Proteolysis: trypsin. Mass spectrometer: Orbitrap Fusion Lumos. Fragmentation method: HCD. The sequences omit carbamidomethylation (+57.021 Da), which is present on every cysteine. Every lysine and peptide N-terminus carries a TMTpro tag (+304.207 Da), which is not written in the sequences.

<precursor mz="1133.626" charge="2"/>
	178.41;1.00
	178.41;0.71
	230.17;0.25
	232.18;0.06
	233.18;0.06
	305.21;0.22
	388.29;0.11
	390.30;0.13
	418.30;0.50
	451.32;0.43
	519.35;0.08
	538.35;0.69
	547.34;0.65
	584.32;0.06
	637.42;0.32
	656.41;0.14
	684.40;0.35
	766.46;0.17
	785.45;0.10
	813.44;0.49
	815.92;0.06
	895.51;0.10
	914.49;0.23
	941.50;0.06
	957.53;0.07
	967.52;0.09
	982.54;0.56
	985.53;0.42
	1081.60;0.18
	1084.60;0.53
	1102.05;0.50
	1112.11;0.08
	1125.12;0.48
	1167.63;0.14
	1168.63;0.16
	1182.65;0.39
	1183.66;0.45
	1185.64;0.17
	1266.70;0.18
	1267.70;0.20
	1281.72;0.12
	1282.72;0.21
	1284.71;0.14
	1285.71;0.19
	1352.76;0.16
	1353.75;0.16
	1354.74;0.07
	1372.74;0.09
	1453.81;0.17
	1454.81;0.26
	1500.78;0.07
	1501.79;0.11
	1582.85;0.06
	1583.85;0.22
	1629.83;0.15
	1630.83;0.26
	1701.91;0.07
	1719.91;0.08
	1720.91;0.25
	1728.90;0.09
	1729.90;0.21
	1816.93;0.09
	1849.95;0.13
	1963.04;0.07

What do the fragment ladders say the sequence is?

The neutral mass of the precursor (m/z 1133.626, 2+) is 2265.237 Da.

y series read C-terminus first; origin at water plus a proton (19.018):
y1 451.32: +432.30 = K(+304.21)
y2 538.35: +87.03 = S
y3 637.42: +99.07 = V
y4 766.46: +129.04 = E
y5 895.51: +129.05 = E
y6 982.54: +87.03 = S
y7 1081.60: +99.06 = V
y8 1182.65: +101.05 = T
y9 1281.72: +99.07 = V
y10 1352.76: +71.04 = A
y11 1453.81: +101.05 = T
y12 1582.85: +129.04 = E
y13 1719.91: +137.06 = H
Last y -> MH+ (whole peptide): 546.33 = a gap (could be E + L/I, after taking off the terminal +304.21, in either order)

Take a proton (1.007) as the start and read the b series from the N-terminus:
b1 418.30: +417.29 = L/I with the terminal +304.21
b2 547.34: +129.04 = E
b3 684.40: +137.06 = H
b4 813.44: +129.04 = E
b5 914.49: +101.05 = T
b6 985.53: +71.04 = A
b7 1084.60: +99.07 = V
b8 1185.64: +101.04 = T
b9 1284.71: +99.07 = V
b11 1500.78: +216.07 = a gap (could be D + T, or E + S, in either order)
b12 1629.83: +129.05 = E
b13 1728.90: +99.07 = V
MH+ minus water minus the last b ion: 519.33 = a gap (could be K(+304.21) + S, in either order)

The match is LEHETAVTVSEEVSK (calculated mass 2265.235 Da). Caveat: nothing in these steps tells L from I.

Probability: 0.99
Matched peaks:
mz,ion
451.32,y1
538.35,y2
637.42,y3
766.46,y4
895.51,y5
982.54,y6
1081.60,y7
1182.65,y8
1281.72,y9
1352.76,y10
1453.81,y11
1582.85,y12
1719.91,y13
418.30,b1
547.34,b2
684.40,b3
813.44,b4
914.49,b5
985.53,b6
1084.60,b7
1185.64,b8
1284.71,b9
1500.78,b11
1629.83,b12
1728.90,b13
1701.91,y13-H2O
967.52,b6-H2O
1167.63,b8-H2O
584.32,b8-H2O 2+
1266.70,b9-H2O
390.30,a1
519.35,a2
656.41,a3
785.45,a4
957.53,a6
1125.12,prec-NH3 2+
305.21,intact tag
1168.63,b8-H2O isotope
1183.66,y8 isotope
1267.70,b9-H2O isotope
1285.71,b9 isotope
1353.75,y10 isotope
1454.81,y11 isotope
1501.79,b11 isotope
1630.83,b12 isotope